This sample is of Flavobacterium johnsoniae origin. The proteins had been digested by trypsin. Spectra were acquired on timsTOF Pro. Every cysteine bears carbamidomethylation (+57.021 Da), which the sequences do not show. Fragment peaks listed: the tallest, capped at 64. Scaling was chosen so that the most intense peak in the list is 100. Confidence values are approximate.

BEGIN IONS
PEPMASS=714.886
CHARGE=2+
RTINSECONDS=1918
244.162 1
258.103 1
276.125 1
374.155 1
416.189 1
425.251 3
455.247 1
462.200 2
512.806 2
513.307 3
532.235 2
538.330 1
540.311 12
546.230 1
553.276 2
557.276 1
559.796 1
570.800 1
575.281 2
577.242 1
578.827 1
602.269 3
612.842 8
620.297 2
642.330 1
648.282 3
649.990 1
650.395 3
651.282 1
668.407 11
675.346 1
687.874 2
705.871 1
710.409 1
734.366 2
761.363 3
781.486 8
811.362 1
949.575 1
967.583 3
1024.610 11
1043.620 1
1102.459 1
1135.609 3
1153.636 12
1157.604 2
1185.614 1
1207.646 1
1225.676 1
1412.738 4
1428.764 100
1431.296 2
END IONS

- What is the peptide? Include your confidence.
  GFAEGWIKPQAPK - 0.99

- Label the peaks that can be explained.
  y2 (244.162) | y5 (540.311) | y6 (668.407) | y7 (781.486) | y8 (967.583) | y9 (1024.610) | y9++ (512.806) | y10 (1153.636) | y11++ (612.842) | b5 (462.200) | b6 (648.282) | b7 (761.363) | b11 (1185.614) | y4-H2O (425.251) | y10-H2O (1135.609) | y11-NH3 (1207.646) | parent-H2O++ (705.871) | parent (1428.764)

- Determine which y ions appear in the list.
  y2, y5, y6, y7, y8, y9, y10 and y11.

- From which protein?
  Glutamate synthase (gltD, A0A1J7BRC2), residues 127 to 139; the same sequence is also encoded elsewhere (other genes: 1).